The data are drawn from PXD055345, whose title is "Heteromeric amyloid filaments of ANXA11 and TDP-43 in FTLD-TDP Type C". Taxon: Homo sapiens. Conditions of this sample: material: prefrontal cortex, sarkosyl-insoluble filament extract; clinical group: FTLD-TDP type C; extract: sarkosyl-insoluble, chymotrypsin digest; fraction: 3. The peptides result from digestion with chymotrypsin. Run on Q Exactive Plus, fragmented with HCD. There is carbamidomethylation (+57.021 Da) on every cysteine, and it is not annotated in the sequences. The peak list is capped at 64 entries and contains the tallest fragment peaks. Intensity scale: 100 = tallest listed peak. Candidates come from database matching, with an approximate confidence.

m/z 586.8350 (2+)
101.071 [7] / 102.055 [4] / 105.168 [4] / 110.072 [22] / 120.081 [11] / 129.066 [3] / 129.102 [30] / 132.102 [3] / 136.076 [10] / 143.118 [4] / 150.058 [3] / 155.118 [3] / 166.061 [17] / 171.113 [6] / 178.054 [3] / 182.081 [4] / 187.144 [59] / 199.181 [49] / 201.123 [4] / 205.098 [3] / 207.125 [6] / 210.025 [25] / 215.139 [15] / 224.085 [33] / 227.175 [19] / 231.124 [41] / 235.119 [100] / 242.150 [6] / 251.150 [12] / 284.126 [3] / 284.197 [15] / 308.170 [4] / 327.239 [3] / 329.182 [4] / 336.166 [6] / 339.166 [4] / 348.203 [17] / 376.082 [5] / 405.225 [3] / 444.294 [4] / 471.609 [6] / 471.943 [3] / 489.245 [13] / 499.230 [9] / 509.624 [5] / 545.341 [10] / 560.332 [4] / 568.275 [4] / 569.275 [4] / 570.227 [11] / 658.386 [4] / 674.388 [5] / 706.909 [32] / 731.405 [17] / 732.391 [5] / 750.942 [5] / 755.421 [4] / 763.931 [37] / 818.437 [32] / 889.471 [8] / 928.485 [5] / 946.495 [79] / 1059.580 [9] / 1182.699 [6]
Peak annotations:
132.10 → y(1)
444.29 → y(4)
545.34 → y(5)
674.39 → y(6)
731.41 → y(7)
818.44 → y(8)
889.47 → y(9)
946.50 → y(10)
1059.58 → y(11)
227.18 → b(2)
284.20 → b(3)
329.18 → y(6)-NH3²⁺
928.49 → y(10)-H2O
199.18 → a(2)
242.15 → int. LGA
102.06 → E immonium
Best match: ILGASGETGRVL
Est. probability: 99%
Molecular formula: C50H89N15O17
Theoretical neutral mass: 1171.6561 Da
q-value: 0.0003
From protein: Protein HTATIP2 (HTATIP2, Q9BUP3)
Location: 23-34
Precursor neutral mass: 1171.655 Da
Residues whose order the peaks leave open: G9-V11